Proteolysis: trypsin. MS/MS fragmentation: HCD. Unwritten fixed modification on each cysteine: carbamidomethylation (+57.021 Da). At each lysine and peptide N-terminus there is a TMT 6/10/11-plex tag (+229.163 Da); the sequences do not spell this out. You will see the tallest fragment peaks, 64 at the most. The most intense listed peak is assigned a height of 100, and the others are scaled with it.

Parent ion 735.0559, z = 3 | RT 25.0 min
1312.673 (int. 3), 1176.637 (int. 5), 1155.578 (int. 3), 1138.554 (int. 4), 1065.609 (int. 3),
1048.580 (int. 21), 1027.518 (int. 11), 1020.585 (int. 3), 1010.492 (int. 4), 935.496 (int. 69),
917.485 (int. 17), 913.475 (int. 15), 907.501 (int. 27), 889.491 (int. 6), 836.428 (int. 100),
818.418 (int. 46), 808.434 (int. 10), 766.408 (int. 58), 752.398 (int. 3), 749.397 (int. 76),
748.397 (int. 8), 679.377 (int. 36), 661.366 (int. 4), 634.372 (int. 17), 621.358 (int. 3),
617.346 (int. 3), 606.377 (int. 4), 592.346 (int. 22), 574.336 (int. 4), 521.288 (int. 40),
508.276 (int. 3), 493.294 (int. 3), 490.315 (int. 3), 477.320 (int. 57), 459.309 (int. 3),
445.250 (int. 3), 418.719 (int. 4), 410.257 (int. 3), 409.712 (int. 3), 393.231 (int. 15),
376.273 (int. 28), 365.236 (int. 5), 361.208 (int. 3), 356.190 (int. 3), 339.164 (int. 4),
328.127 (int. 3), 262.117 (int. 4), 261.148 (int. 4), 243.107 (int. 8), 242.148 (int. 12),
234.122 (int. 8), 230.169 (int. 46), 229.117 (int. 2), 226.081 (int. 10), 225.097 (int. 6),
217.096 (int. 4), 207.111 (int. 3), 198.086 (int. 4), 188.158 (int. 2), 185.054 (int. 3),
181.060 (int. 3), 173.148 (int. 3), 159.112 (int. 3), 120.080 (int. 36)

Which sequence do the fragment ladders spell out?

Precursor at m/z 735.0559 and 3+, hence neutral mass 2202.146 Da.

y-ion series, C-terminus onward, starting at 19.018 (water plus a proton):
y1 376.273: +357.255 = K(+229.16)
y2 477.320: +101.047 = T
y3 592.346: +115.026 = D
y4 679.377: +87.031 = S
y5 766.408: +87.031 = S
y6 913.475: +147.067 = F
y7 1027.518: +114.043 = N
y8 1155.578: +128.060 = Q
What is left from the last y ion to MH+: 1047.58 = a gap, not read here

From the N-terminus, the b series, with one proton (1.007) as its origin:
b1 393.231: +392.224 = Y with the terminal +229.16
b2 521.288: +128.057 = Q
b3 634.372: +113.084 = L/I
b4 749.397: +115.025 = D
b5 836.428: +87.031 = S
b6 935.496: +99.068 = V
b7 1048.580: +113.084 = L/I
b8 1176.637: +128.057 = Q

Peptide matched to the spectrum: YQLDSVLQNFSSDTK, computed mass 2202.157 Da. The steps do not tell L from I, so the letters chosen there are not shown by the ladders.

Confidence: confident
Explained peaks:
  120.08 imm(F)
  229.12 internal LD
  230.17 whole tag
  234.12 internal NF-CO
  242.15 internal QL
  243.11 internal QN
  262.12 internal NF
  356.19 internal LQN
  365.24 a1
  376.27 y1
  393.23 b1
  459.31 y2-H2O
  477.32 y2
  493.29 a2
  521.29 b2
  574.34 y3-H2O
  592.35 y3
  606.38 a3
  617.35 b3-NH3
  634.37 b3
  661.37 y4-H2O
  679.38 y4
  748.40 y5-H2O
  749.40 b4
  766.41 y5
  808.43 a5
  818.42 b5-H2O
  836.43 b5
  907.50 a6
  913.48 y6
  917.49 b6-H2O
  935.50 b6
  1010.49 y7-NH3
  1020.59 a7
  1027.52 y7
  1048.58 b7
  1138.55 y8-NH3
  1155.58 y8
  1176.64 b8